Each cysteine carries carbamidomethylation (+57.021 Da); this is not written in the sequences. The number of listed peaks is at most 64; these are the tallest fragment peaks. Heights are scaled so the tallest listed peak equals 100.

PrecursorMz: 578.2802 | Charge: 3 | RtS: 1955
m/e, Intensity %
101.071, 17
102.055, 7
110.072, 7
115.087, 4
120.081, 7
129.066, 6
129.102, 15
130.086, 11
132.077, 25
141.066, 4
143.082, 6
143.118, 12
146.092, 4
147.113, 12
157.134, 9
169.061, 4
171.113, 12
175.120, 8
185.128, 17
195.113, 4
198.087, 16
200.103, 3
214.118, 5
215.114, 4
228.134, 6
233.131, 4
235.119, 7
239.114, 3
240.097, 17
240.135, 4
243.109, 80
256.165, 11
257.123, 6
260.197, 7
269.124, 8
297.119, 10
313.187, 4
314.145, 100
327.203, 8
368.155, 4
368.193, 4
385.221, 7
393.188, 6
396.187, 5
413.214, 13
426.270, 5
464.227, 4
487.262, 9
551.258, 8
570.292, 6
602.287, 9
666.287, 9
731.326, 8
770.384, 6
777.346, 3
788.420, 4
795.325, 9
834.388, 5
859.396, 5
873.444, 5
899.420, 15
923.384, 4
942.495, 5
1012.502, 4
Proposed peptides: {"LAAAVQQQQEDSAAM[Oxidation]R": "90%"}
Elemental formula: C69H117N23O27S
Error: -1.3 ppm
Matched intensity: 23%
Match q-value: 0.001
From protein: Uncharacterized protein (D9Q98_007998, A0A9D4YTV4)
Residues the ladder does not order: L1-A2, A14-M15
Ion assignments: Imm-Q at 101.071; Imm-E at 102.055; a2 at 157.134; y1 at 175.120; b2 at 185.128; b3 at 256.165; b4 at 327.203; y3 at 393.188; b5 at 426.270; y4 at 464.227; y5-CH4SO at 487.262; y5 at 551.258; y6-CH4SO at 602.287; y6 at 666.287; y7-CH4SO at 731.326; y7 at 795.325; y8 at 923.384

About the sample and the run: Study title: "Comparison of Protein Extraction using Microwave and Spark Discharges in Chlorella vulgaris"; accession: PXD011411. The origin of the sample is Chlorella vulgaris. Sample details: material: whole cells; treatment: spark discharge; extract: pellet; time: directly processed. The digest was prepared with trypsin. The measurements used Q Exactive as the mass spectrometer and HCD for fragmentation.